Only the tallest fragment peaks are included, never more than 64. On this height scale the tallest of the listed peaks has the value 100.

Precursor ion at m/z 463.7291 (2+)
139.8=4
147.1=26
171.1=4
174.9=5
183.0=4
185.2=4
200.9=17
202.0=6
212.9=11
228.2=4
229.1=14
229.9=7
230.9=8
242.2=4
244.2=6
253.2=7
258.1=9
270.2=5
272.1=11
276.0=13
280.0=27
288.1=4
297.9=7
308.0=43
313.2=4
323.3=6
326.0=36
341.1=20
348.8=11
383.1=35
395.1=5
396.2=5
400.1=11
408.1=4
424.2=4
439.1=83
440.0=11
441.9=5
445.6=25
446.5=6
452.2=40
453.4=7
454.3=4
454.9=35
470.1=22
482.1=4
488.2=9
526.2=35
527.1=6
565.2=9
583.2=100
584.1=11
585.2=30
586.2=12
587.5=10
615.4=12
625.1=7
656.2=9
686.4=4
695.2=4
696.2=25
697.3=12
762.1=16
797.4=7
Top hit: ETLGSYEK
Estimated probability: 0.99
Alternative assignments: nothing close
Molecular formula: C40H63N9O16 | Monoisotopic mass: 925.4393 Da | Precursor error: +4.7 ppm | Bonds covered: 7 of 7 | Protein: Putative glycosyltransferase WbbK (wbbK, P37751) | Location: 310-317 | Taxon: Escherichia coli
What each peak is:
y1 147.1
b2-H2O 212.9
b2 230.9
y2 276.0
b3-H2O 326.0
y6 2+ 348.8
b4-H2O 383.1
y3 439.1
y3 13C 440.0
p-H2O 2+ 454.9
b5-H2O 470.1
b5 488.2
y4 526.2
y4 13C 527.1
y5 583.2
y5 13C 584.1
y6 696.2
y6 13C 697.3
y7 797.4

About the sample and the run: Material from Escherichia coli was analysed. Digestion of the proteins employed trypsin. Spectra were acquired by CID fragmentation; the instrument was LTQ Orbitrap Elite. Fragment m/z values are accurate only to about 0.5.